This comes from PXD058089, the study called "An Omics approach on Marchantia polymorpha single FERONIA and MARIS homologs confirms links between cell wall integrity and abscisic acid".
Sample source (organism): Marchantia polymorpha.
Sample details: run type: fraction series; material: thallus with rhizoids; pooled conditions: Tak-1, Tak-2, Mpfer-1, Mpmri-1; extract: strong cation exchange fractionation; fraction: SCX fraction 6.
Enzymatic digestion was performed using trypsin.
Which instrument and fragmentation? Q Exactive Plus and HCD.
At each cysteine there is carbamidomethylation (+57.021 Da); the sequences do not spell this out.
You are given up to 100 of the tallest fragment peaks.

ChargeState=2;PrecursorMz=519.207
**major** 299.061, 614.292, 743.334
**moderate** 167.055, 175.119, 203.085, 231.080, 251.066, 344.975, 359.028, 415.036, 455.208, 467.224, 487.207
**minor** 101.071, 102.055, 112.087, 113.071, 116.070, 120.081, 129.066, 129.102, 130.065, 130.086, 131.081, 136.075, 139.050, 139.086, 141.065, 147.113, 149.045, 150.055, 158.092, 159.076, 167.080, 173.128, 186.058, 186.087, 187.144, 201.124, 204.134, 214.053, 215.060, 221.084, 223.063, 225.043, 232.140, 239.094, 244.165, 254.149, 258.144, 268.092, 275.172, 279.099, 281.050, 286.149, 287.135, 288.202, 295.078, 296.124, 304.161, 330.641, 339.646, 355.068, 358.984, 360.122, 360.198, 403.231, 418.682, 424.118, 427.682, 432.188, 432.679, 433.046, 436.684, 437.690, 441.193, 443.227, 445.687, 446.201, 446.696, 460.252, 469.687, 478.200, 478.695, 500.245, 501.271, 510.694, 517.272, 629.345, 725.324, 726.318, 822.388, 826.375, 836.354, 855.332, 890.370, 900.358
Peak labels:
m/z 102.055: Imm-E
m/z 112.087: Imm-R-NH3
m/z 120.081: Imm-F
m/z 136.075: Imm-Y
m/z 158.092: y1-NH3
m/z 175.119: y1
m/z 231.080: b2-CH4SO
m/z 286.149: y2-H2O
m/z 287.135: y2-NH3
m/z 295.078: b2
m/z 304.161: y2
m/z 360.122: b3-CH4SO
m/z 424.118: b3
m/z 436.684: y6-H2O^2+
m/z 445.687: y6^2+
m/z 467.224: y3
m/z 487.207: precursor-CH4SO^2+
m/z 510.694: precursor-NH3^2+
m/z 614.292: y4
m/z 725.324: y5-H2O
m/z 743.334: y5
m/z 826.375: y6-CH4SO
m/z 890.370: y6
Match: M[+15.9949]M[+15.9949]EFYER
Confidence in the match: firm
Modified residues: oxidation on M1 and oxidation on M2 | Formula: C44H64N10O15S2 | Calculated monoisotopic mass: 1036.3994 Da | Intensity explained: 33% | Backbone bonds with an ion: 6 of 6 | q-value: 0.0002 | Organism: Marchantia polymorpha